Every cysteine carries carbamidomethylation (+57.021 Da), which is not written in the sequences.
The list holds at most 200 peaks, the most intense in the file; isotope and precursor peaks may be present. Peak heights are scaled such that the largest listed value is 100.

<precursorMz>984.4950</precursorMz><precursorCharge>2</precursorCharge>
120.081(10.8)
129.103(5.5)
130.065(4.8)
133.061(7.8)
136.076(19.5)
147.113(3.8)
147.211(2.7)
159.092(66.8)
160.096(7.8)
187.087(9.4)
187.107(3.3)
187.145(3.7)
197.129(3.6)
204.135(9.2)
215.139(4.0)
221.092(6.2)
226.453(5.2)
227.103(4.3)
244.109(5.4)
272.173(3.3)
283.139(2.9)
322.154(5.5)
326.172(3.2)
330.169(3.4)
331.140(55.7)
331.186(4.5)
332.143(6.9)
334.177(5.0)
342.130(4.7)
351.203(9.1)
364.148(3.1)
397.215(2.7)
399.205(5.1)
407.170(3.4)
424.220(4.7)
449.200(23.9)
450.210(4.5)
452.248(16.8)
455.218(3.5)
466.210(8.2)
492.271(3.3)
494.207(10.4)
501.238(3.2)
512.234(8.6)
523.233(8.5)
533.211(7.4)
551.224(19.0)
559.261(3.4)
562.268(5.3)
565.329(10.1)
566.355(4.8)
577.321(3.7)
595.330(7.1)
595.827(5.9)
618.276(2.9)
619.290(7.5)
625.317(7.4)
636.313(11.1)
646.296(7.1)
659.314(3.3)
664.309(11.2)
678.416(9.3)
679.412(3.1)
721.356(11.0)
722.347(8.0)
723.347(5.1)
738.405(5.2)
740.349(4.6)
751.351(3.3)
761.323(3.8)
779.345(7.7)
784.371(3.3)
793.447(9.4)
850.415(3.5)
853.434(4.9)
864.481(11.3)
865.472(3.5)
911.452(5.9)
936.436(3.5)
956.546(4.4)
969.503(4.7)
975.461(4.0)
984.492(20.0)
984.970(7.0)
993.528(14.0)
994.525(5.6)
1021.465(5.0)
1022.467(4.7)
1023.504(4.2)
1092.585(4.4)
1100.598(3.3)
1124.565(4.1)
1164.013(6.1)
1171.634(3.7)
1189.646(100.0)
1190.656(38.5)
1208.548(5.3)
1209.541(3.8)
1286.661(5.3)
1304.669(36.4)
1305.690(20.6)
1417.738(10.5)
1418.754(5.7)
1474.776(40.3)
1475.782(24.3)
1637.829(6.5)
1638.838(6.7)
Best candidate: SGWYGLDPVEADLLTFGK
ID confidence: near certain, 99%
Not ruled out: nothing close
Mods: none
Molecular formula: C92H134N20O28
Calculated monoisotopic mass: 1966.9676 Da
Bond coverage: 15 of 17
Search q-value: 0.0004
Fragment annotation:
mz,ion
120.081,imm. F
129.103,y1-H2O+
136.076,imm. Y
147.113,y1+
159.092,imm. W
160.096,imm. W 13C
187.107,y2-NH3+
187.145,internal-LT-CO
197.129,internal-PV
204.135,y2+
215.139,internal-LT
221.092,internal-YG
244.109,internal-GW
326.172,internal-LDP
331.140,b3+
332.143,b3+ 13C
334.177,y3-NH3+
351.203,y3+
407.170,internal-GWY
449.200,internal-YGLD
452.248,y4+
466.210,a4+
494.207,b4+
512.234,internal-PVEAD
523.233,a5+
533.211,b5-H2O+
551.224,b5+
565.329,y5+
595.330,y11++
595.827,y11++ 13C
625.317,internal-PVEADL
636.313,a6+
646.296,b6-H2O+
664.309,b6+
678.416,y6+
761.323,b7-H2O+
779.345,b7+
793.447,y7+
864.481,y8+
975.461,b9+
984.492,p++
993.528,y9+
994.525,y9+ 13C
1092.585,y10+
1171.634,y11-H2O+
1189.646,y11+
1190.656,y11+ 13C
1286.661,y12-H2O+
1304.669,y12+
1417.738,y13+
1474.776,y14+
1475.782,y14+ 13C
1637.829,y15+
1638.838,y15+ 13C

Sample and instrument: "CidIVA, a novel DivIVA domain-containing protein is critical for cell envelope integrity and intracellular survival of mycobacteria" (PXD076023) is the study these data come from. Recorded for this sample: organism: Mycobacterium smegmatis; material: cell lysate immunoprecipitate; treatment: anti-FLAG pull-down; time: 12 h growth. Protease for the digest: trypsin. Peptides were fragmented with HCD and the spectra were recorded on orbitrap.